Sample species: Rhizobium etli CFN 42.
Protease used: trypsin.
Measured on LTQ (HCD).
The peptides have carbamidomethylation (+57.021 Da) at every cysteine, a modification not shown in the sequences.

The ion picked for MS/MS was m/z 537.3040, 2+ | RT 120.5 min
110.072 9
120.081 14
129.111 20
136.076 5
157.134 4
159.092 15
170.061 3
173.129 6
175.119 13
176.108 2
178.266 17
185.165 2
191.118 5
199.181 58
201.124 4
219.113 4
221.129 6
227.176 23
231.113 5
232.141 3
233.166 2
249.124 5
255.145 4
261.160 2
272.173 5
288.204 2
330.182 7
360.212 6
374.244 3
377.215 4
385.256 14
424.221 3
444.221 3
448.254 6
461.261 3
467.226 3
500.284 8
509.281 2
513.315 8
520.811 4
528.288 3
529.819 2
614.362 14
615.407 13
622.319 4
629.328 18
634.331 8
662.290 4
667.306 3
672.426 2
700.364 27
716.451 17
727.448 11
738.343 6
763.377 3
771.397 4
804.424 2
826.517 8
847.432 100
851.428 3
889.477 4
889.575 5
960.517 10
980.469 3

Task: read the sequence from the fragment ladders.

The precursor ion at m/z 537.3040 carries charge 2+, so its neutral mass is 1072.593 Da.

y ladder, starting at 19.018 for water plus a proton, read from the C-terminus:
y1 175.119: +156.101 = R
y2 272.173: +97.054 = P
y3 385.256: +113.083 = L/I
y4 500.284: +115.028 = D
y5 629.328: +129.044 = E
y6 700.364: +71.036 = A
y7 847.432: +147.068 = F
y8 960.517: +113.085 = L/I
Last y -> MH+ (whole peptide): 113.08 = L/I

Series: b; read from: N-terminus; start: a proton (1.007):
b2 227.176: +226.169 = possibly L/I + L/I
b3 374.244: +147.068 = F

The assignment is IIFAEDLPR, and calculation gives its mass as 1072.592 Da. Note that the steps do not separate L from I.

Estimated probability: 99%
Peak assignments: Imm-F 120.08 | y1 175.12 | int FA-CO 191.12 | a2 199.18 | int FA 219.11 | b2 227.18 | int IF-CO 233.17 | y2-NH3 255.15 | int IF 261.16 | y2 272.17 | b3 374.24 | y3 385.26 | y7^2+ 424.22 | y4 500.28 | y5 629.33 | y6 700.36 | y7 847.43 | y8 960.52